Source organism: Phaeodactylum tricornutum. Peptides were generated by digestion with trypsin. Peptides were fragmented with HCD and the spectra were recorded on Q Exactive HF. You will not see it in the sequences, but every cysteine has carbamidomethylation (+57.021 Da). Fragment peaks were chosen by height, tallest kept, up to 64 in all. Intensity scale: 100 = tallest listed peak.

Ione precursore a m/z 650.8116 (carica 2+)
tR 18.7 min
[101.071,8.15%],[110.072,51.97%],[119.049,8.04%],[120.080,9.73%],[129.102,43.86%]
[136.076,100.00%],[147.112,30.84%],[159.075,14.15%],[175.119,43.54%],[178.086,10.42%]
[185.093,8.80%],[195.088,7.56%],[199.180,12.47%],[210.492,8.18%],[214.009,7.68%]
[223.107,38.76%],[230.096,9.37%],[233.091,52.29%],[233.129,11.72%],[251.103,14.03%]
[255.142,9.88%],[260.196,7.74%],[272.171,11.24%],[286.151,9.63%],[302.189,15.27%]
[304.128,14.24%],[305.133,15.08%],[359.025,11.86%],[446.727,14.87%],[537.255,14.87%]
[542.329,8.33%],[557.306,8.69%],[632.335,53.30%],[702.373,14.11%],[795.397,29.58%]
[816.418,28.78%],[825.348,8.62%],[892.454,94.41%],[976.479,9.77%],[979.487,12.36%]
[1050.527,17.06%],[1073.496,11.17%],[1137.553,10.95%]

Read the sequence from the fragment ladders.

A neutral mass of 1299.609 Da follows from the precursor at m/z 650.8116 with charge 2+.

y ladder from the C-terminus, baseline water + proton = 19.018:
y1 175.119: +156.101 = R
y2 272.171: +97.052 = P
y 632.335: +360.164 = residues left unassigned
y 795.397: +163.062 = Y
y 892.454: +97.057 = P
y 979.487: +87.033 = S
y 1050.527: +71.040 = A
y 1137.553: +87.026 = S
Last y ion to MH+: 163.06 = Y

What the steps support is YSASPY(360.164 Da)PR; they leave the rest open.

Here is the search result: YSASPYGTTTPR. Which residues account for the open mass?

Gap 360.164 -> GTTT (360.164)
The whole peptide comes to 1299.610 Da, against 1299.609 measured.

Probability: 0.99
Matched peaks: 136.076: imm(Y), 892.454: y8, 632.335: y6, 233.091: b2-H2O, 175.119: y1, 223.107: a2, 795.397: y7, 1050.527: y10, 446.727: y8²⁺, 304.128: b3-H2O, 159.075: internal-SA, 251.103: b2, 979.487: y9, 272.171: y2, 1137.553: y11, 255.142: y2-NH3, 185.093: internal-SP, 557.306: y5-H2O